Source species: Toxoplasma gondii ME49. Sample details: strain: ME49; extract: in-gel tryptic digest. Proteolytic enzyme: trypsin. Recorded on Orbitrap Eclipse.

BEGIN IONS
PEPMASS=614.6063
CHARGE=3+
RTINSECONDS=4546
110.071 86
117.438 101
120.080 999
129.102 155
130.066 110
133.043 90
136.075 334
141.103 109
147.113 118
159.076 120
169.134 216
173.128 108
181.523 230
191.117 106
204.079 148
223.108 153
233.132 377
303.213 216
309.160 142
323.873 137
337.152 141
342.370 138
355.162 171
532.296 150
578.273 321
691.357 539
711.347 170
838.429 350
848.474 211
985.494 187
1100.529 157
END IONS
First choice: M(ox)LC(cam)ASYDFFLC(cam)DRK
Assignment confidence: secure, 99%
Mods: oxidation on M1, carbamidomethylation on C3 and carbamidomethylation on C11
Molecular formula: C80H120N20O24S3
Calculated monoisotopic mass: 1840.7946 Da
Precursor mass error: +1.3 ppm
Matched intensity: 60%
Source protein: Ribosomal L1p/L10e family protein (TGME49_314750, A0A125YLK2)
Location: 225-238
Taxon: Toxoplasma gondii
Order not shown by the fragments: M1-Y6, C11-D12
Interpreted peaks: 120.080 = F immonium | 129.102 = y(1)-H2O | 133.043 = C(cam) immonium | 136.075 = Y immonium | 147.113 = y(1) | 159.076 = AS internal | 233.132 = a(2) | 303.213 = y(2) | 578.273 = y(4) | 691.357 = y(5) | 838.429 = y(6) | 985.494 = y(7) | 1100.529 = y(8)